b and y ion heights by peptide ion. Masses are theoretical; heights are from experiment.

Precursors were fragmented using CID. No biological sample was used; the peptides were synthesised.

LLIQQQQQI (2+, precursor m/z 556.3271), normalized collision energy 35
227.175;45[b2] 260.160;35[y2] 340.259;58[b3] 388.219;44[y3]
468.318;100[b4] 516.278;70[y4] 596.377;98[b5] 644.336;84[y5]
724.435;93[b6] 772.395;84[y6] 852.494;98[b7] 885.479;4[y7]
980.552;52[b8] 998.563;1[y8]

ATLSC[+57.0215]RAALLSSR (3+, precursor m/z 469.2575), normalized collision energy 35
173.092;6[b2] 175.095;2[y3++] 175.119;2[y1] 231.637;3[y4++]
262.151;3[y2] 286.176;1[b3] 288.179;4[y5++] 323.698;1[y6++]
345.174;1[b6++] 349.183;25[y3] 359.216;1[y7++] 373.208;3[b4]
380.692;4[b7++] 416.211;14[b8++] 437.267;3[y8++] 462.267;29[y4]
472.753;1[b9++] 517.282;12[y9++] 529.295;19[b10++] 533.239;1[b5]
560.798;52[y10++] 572.811;5[b11++] 575.351;16[y5] 616.327;1[b12++]
617.340;100[y11++] 646.388;6[y6] 667.864;4[y12++] 689.340;1[b6]
717.425;1[y7] 760.377;1[b7] 831.414;4[b8] 873.526;1[y8]
944.498;2[b9] 1033.557;1[y9] 1057.582;1[b10]

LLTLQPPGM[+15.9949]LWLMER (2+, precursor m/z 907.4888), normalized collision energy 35
304.162;1[y2] 328.223;2[b3] 435.202;1[y3] 441.307;2[b4]
497.746;1[y7++] 526.257;1[y8++] 548.286;2[y4] 569.366;14[b5]
574.783;1[y9++] 623.310;18[y10++] 666.419;1[b6] 687.339;3[y11++]
734.365;2[y5] 743.881;1[y12++] 763.471;1[b7] 794.405;4[y13++]
820.493;1[b8] 847.449;1[y6] 850.947;1[y14++] 967.528;1[b9]
994.485;1[y7] 1051.506;1[y8] 1080.612;1[b10] 1148.559;4[y9]
1245.612;100[y10] 1266.692;1[b11] 1373.670;6[y11] 1379.776;1[b12]
1486.755;1[y12] 1510.816;1[b13] 1587.802;1[y13] 1639.859;1[b14]

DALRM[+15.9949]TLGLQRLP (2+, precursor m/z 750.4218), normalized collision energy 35
229.155;1[y2] 300.155;1[b3] 342.214;1[y6++] 385.256;1[y3]
449.279;1[y8++] 456.257;4[b4] 494.268;1[b9++] 513.314;2[y4]
558.298;1[b10++] 600.848;1[y10++] 603.292;4[b5] 626.398;2[y5]
636.348;21[b11++] 657.390;2[y11++] 683.420;13[y6] 692.890;100[b12++]
692.908;100[y12++] 704.340;3[b6] 796.504;4[y7] 817.424;4[b7]
874.445;1[b8] 897.552;3[y8] 987.529;4[b9] 1044.587;3[y9]
1115.588;1[b10] 1200.688;1[y10] 1271.689;1[b11] 1384.773;1[b12]
1384.809;1[y12]

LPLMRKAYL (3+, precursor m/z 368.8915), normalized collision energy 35
132.102;1[y1] 211.144;2[b2] 247.652;1[y4++] 295.165;1[y2]
306.189;1[b5++] 324.228;1[b3] 366.202;1[y3] 391.223;1[y6++]
405.755;1[b7++] 447.765;9[y7++] 455.269;1[b4] 487.286;3[b8++]
494.297;1[y4] 496.292;100[y8++] 611.370;1[b5] 650.398;1[y5]
781.439;1[y6] 894.523;1[y7]

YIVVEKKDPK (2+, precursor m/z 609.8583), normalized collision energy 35
244.166;42[y2] 277.155;3[b2] 359.193;1[y3] 366.718;1[b6++]
376.223;2[b3] 422.250;1[y7++] 471.785;4[y8++] 475.292;1[b4]
487.287;2[y4] 488.279;1[b8++] 528.327;1[y9++] 536.805;1[b9++]
615.382;1[y5] 732.429;2[b6] 744.425;3[y6] 843.493;3[y7]
860.524;5[b7] 942.562;6[y8] 975.551;100[b8] 1055.646;1[y9]
1072.604;1[b9]

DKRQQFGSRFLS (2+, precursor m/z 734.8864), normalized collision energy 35
244.129;1[b2] 366.202;1[y3] 400.230;1[b3] 407.216;1[y7++]
471.246;1[y8++] 474.238;1[b8++] 522.303;1[y4] 528.289;1[b4]
535.275;1[y9++] 552.289;2[b9++] 609.336;1[y5] 613.325;3[y10++]
625.823;2[b10++] 656.347;1[b5] 666.357;1[y6] 677.373;100[y11++]
682.365;8[b11++] 803.416;1[b6] 813.425;1[y7] 860.437;1[b7]
941.484;1[y8] 947.469;1[b8] 1069.542;2[y9] 1103.570;1[b9]
1225.644;1[y10] 1250.639;1[b10]

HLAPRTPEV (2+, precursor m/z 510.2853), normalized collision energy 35
210.124;1[b4++] 247.129;1[y2] 251.150;58[b2] 288.174;1[b5++]
301.169;1[y5++] 322.187;11[b3] 338.698;1[b6++] 344.182;2[y3]
349.695;2[y6++] 385.214;1[y7++] 387.224;1[b7++] 419.240;1[b4]
441.756;1[y8++] 445.229;1[y4] 451.746;12[b8++] 575.341;1[b5]
601.330;1[y5] 676.389;2[b6] 698.383;43[y6] 769.420;100[y7]
773.442;1[b7] 882.504;26[y8] 902.484;1[b8]

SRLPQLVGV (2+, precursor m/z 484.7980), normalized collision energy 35
175.108;16[y2] 244.140;2[b2] 274.176;8[y3] 291.672;1[b5++]
348.214;9[b6++] 357.224;5[b3] 387.260;5[y4] 397.748;100[b7++]
426.259;36[b8++] 441.282;1[y8++] 454.277;1[b4] 515.319;1[y5]
582.336;9[b5] 612.372;5[y6] 695.420;23[b6] 725.456;3[y7]
794.488;49[b7] 851.510;7[b8] 881.557;1[y8]

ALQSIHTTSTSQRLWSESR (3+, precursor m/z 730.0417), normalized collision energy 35
262.151;28[y2] 313.187;11[b3] 376.208;1[b7++] 389.198;2[y6++]
391.194;1[y3] 400.219;10[b4] 467.249;7[y7++] 470.248;5[b9++]
478.226;8[y4] 513.303;12[b5] 531.278;5[y8++] 564.288;6[b11++]
574.794;6[y9++] 625.318;8[y10++] 628.318;9[b12++] 650.362;29[b6]
664.305;49[y5] 668.834;71[y11++] 706.368;48[b13++] 751.410;8[b7]
762.910;13[b14++] 769.882;100[y13++] 777.389;5[y6] 855.950;9[b15++]
899.466;3[b16++] 933.490;18[y7] 939.489;91[b9] 1007.503;11[b18++]
1040.537;4[b10] 1061.549;2[y8] 1127.569;1[b11] 1148.581;1[y9]
1249.628;1[y10] 1255.628;1[b12] 1437.708;1[y12]

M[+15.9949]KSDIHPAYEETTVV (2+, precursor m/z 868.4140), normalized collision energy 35
276.138;1[b2] 318.202;1[y3] 363.170;1[b3] 413.200;1[b7++]
419.250;1[y4] 478.197;4[b4] 530.250;1[b9++] 548.293;1[y5]
573.277;1[y10++] 591.281;4[b5] 594.771;1[b10++] 659.293;2[b11++]
677.335;1[y6] 687.333;1[y12++] 709.816;4[b12++] 728.340;25[b6]
760.340;23[b13++] 794.896;1[y14++] 809.875;100[b14++] 825.392;1[b7]
840.399;1[y7] 896.429;3[b8] 911.436;1[y8] 1008.488;12[y9]
1059.493;4[b9] 1145.547;6[y10] 1188.535;3[b10] 1258.631;6[y11]
1317.578;3[b11] 1373.658;1[y12] 1418.626;1[b12] 1460.690;2[y13]
1519.673;1[b13] 1588.785;1[y14] 1618.742;1[b14]